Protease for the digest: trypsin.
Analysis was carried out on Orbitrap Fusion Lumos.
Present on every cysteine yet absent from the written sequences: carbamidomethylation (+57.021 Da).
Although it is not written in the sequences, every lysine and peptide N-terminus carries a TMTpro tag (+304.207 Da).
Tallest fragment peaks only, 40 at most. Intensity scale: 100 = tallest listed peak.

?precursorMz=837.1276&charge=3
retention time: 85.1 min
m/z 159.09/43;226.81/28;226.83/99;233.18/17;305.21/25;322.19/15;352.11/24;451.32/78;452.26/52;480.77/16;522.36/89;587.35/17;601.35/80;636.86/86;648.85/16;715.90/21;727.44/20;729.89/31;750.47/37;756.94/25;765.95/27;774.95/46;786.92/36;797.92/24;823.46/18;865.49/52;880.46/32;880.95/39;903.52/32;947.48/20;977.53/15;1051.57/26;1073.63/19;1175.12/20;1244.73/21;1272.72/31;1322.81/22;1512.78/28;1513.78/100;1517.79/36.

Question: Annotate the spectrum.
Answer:
m/z 451.32: y1 +K
m/z 522.36: y2 +A
m/z 750.47: y4 +LD
m/z 865.49: y5 +D
m/z 1051.57: y6 +W
m/z 903.52: b5
m/z 452.26: b5^2
m/z 480.77: b6^2 +G
m/z 1073.63: b7 +I
m/z 601.35: b8^2 +Q
m/z 1272.72: b9 +A
m/z 636.86: b9^2
m/z 880.46: b12^2 +WWD
m/z 1244.73: a9
m/z 159.09: imm W
m/z 305.21: cleaved tag
m/z 880.95: b12^2 13C

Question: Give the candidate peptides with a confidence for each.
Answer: RVEVDGIQAWWDLDAK (0.99)

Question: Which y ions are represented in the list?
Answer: y1, y2, y4, y5 and y6.